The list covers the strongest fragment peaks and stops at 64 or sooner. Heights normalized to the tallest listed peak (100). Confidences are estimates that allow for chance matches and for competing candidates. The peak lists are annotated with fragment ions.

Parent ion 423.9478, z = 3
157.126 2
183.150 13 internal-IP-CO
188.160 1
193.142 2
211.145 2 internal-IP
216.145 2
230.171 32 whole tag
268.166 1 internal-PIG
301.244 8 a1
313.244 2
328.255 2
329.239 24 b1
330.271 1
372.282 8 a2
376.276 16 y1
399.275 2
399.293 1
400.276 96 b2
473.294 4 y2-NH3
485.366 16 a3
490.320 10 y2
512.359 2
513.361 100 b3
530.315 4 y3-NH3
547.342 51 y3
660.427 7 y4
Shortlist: {"[TMT6plex]-VAIPIGNK[TMT6plex]": "99%"}
PTMs: a TMT 6/10/11-plex tag on the N-terminus and a TMT 6/10/11-plex tag on K8
Formula: C53[13C]8H106N12[15N]2O14
Precursor error: -0.5 ppm
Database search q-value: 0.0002
Residues the ladder does not order: none

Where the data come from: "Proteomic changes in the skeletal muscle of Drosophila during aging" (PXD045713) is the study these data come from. Source organism: Drosophila melanogaster. Thoraces (50 per sample) homogenised in 8 M urea, LysC/trypsin digestion, TMT 10-plex labelling, pooled, basic pH reverse-phase fractionation, acidic pH C18 nanoLC-MS/MS on Orbitrap Fusion, data-dependent HCD. Experimental condition: run type: fraction series; strain: w1118; material: thorax (skeletal muscle), male; mixed conditions: age 1 week and 8 weeks; fraction: 10. The protease used was trypsin. Acquisition details: instrument Orbitrap Fusion, fragmentation HCD.